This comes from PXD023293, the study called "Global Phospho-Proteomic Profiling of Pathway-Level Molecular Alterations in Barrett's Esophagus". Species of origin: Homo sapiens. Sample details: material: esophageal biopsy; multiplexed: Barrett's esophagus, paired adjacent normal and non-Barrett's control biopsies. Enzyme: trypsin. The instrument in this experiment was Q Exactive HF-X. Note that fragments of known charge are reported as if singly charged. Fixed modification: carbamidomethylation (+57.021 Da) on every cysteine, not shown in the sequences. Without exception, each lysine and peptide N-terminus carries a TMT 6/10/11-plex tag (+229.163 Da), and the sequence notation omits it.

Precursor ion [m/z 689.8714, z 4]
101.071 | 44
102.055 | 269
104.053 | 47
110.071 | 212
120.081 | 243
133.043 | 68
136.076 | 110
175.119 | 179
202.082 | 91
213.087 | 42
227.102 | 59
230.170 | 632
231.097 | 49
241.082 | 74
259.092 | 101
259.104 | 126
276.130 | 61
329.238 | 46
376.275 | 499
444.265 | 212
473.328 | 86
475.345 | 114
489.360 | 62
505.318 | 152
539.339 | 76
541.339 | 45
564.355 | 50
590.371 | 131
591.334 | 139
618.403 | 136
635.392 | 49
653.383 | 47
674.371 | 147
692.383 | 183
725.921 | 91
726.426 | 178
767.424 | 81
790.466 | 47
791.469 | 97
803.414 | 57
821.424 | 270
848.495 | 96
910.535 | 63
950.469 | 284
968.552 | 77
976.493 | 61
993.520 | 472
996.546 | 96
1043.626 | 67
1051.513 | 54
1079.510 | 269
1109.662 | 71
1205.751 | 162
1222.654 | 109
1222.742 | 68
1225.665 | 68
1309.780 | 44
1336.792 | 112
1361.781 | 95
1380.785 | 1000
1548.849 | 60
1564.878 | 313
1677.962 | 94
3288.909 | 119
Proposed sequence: VDFTEEEINNMKTELEK
Estimated probability: 0.99
Modifications: only the fixed ones | Formula: C112[13C]12H201N24[15N]3O40S | Matched intensity: 49% | Bond coverage: 15 of 16 | From protein: Ras GTPase-activating-like protein IQGAP1 (IQGAP1, P46940) | Organism: Homo sapiens | Observed mass: 2755.456 Da | Stretches of unproven order: T13-E14
Peaks accounted for: 102.055 imm. E; 104.053 imm. M; 120.081 imm. F; 230.170 intact tag; 329.238 b1; 376.275 y1; 444.265 b2; 505.318 y2; 591.334 b3; 618.403 y3; 674.371 b4-18; 692.383 b4; 725.921 y8^2+; 803.414 b5-18; 821.424 b5; 848.495 y5; 950.469 b6; 1051.513 a7; 1079.510 b7; 1205.751 y6; 1336.792 y7; 1564.878 y9; 1677.962 y10